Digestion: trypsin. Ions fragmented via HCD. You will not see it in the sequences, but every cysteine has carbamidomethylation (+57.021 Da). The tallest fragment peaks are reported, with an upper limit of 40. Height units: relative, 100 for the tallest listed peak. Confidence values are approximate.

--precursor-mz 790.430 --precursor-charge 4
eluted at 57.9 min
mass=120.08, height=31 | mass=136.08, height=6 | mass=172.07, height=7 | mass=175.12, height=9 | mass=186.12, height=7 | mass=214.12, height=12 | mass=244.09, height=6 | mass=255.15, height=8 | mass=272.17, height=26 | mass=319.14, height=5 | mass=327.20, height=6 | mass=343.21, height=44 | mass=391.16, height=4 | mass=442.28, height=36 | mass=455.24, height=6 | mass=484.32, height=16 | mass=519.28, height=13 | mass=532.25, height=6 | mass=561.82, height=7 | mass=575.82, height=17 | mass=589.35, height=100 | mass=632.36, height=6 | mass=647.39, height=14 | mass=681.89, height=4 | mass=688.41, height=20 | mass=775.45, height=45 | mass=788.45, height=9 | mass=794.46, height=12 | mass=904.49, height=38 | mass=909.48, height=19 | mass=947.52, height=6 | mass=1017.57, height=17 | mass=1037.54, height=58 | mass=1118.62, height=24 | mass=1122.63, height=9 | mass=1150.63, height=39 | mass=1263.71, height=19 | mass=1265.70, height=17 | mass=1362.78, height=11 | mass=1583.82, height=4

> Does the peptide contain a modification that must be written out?
No modifications to list.

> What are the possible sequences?
TRIIYFDQILVNVGNFFTLESVFVAPR, 99%

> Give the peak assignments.
- y5, 589.35
- b8, 1037.54
- y7, 775.45
- y3, 343.21
- b9, 1150.63
- y8, 904.49
- y4, 442.28
- Imm-F, 120.08
- y2, 272.17
- y10, 1118.62
- y6, 688.41
- b10, 1263.71
- b7, 909.48
- b9++, 575.82
- y11, 1265.70
- y9, 1017.57
- b4, 484.32
- b5, 647.39
- b8++, 519.28
- internal VN, 214.12
- b6, 794.46
- b11, 1362.78
- a9, 1122.63
- b13++, 788.45
- y1, 175.12
- y2-NH3, 255.15
- internal GN, 172.07
- b3++, 186.12
- b16++, 947.52
- Imm-Y, 136.08
- internal LVN, 327.20
- b10++, 632.36
- b7++, 455.24
- internal DQ, 244.09
- internal GNF, 319.14
- y14, 1583.82
- b11++, 681.89
- internal FDQ, 391.16

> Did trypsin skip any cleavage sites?
The chain stayed uncut after R2, which makes 1.

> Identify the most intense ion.
Assignment for m/z 589.35: y5, i.e. the last 5 residues (FVAPR), charge 1+.